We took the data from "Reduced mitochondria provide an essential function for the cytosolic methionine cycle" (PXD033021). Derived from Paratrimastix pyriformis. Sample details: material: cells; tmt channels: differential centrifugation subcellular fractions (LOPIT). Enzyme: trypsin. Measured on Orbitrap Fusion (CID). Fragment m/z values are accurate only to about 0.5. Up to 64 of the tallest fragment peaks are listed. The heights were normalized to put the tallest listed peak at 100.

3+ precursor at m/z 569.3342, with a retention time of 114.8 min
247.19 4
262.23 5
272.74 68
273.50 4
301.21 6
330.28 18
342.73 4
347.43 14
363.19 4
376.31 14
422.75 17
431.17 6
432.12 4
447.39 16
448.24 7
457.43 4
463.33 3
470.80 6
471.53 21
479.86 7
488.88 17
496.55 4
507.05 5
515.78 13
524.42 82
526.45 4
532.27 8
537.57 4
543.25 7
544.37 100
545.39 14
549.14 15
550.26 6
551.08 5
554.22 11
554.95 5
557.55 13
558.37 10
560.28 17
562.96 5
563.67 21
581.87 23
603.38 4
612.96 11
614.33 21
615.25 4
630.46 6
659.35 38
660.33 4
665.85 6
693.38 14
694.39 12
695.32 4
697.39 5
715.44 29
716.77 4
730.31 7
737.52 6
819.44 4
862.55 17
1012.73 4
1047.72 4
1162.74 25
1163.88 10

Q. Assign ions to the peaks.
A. y3 at 544.37 | b8(2+) at 524.42 | y3(2+) at 272.74 | y4 at 659.35 | b5 at 715.44 | b9 at 1162.74 | b9(2+) at 581.87 | b4 at 614.33 | parent-H2O(3+) at 563.67 | y4(2+) at 330.28 | b6 at 862.55 | b7(2+) at 488.88 | y6(2+) or b6-H2O(2+) at 422.75 | y2 at 447.39 | y1 at 376.31 | y3 13C at 545.39 | b8-H2O(2+) or b8-NH3(2+) at 515.78 | b9 13C at 1163.88 | b7-H2O(2+) at 479.86 | y5 at 730.31 | b11(2+) at 665.85 | b5-H2O at 697.39 | b4 13C at 615.25 | b8 at 1047.72 | y3-H2O at 526.45 | y9(2+) at 603.38 | y4 13C at 660.33

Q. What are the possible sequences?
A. {"[+229.1629]-LSALTFNADPAK[+229.1629]": "99%"}

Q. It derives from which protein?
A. Protein kinase domain-containing protein (PAPYR_2555, A0ABQ8URF8), residues 550 to 561 (other genes whose proteins hold it: 1).